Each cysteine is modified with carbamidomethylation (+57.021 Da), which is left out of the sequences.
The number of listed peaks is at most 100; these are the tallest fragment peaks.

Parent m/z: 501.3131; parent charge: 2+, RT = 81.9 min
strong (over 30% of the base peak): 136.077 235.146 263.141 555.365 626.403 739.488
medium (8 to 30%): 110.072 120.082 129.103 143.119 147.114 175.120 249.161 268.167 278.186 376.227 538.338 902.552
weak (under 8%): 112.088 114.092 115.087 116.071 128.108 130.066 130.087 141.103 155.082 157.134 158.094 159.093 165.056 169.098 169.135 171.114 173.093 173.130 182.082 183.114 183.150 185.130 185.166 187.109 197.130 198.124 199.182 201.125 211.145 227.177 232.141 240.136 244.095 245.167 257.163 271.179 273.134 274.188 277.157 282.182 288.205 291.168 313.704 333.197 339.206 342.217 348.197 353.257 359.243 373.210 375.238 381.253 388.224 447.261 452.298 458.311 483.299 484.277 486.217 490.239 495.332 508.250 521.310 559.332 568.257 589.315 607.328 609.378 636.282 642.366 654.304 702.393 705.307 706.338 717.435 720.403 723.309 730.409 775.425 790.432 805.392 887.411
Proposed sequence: VYIAPVALR
P(correct): 0.99
Mods: none; Intensity explained: 80%; Bonds covered: 8 of 8; From protein: Mitochondrial import inner membrane translocase subunit TIM44 (A0A8R2ATN2); Residues: 188-196; Organism: Bombyx mori; Precursor neutral mass: 1000.612 Da; Residues whose order the peaks leave open: none
Marked peaks: 739.488 is y7, 235.146 is a2, 136.077 is Y immonium, 555.365 is y5, 626.403 is y6, 263.141 is b2, 175.120 is y1, 278.186 is y5 2+, 902.552 is y8, 249.161 is internal-YI-CO, 376.227 is b3, 268.167 is internal-APV, 143.119 is internal-VA-CO, 538.338 is y5-NH3, 169.135 is internal-PV-CO, 157.134 is internal-IA-CO, 185.130 is internal-IA, 277.157 is internal-YI, 359.243 is y3, 197.130 is internal-PV, 458.311 is y4, 342.217 is y3-NH3, 381.253 is internal-IAPV, 609.378 is y6-NH3, 158.094 is y1-NH3, 169.098 is internal-AP, 141.103 is internal-AP-CO, 339.206 is internal-APVA, 348.197 is internal-YIA, 271.179 is y2-NH3, 288.205 is y2, 112.088 is R-NH3 immonium, 447.261 is b4, 313.704 is y6 2+, 171.114 is internal-VA, 282.182 is internal-IAP

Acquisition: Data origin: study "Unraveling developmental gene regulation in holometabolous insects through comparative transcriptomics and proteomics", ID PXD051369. The sample was prepared from Bombyx mori. Conditions of this sample: material: whole animal; time: egg, freshly laid (white); stage: egg. Proteolysis was carried out with trypsin. Fragmentation by HCD; spectra measured on Orbitrap Exploris 480.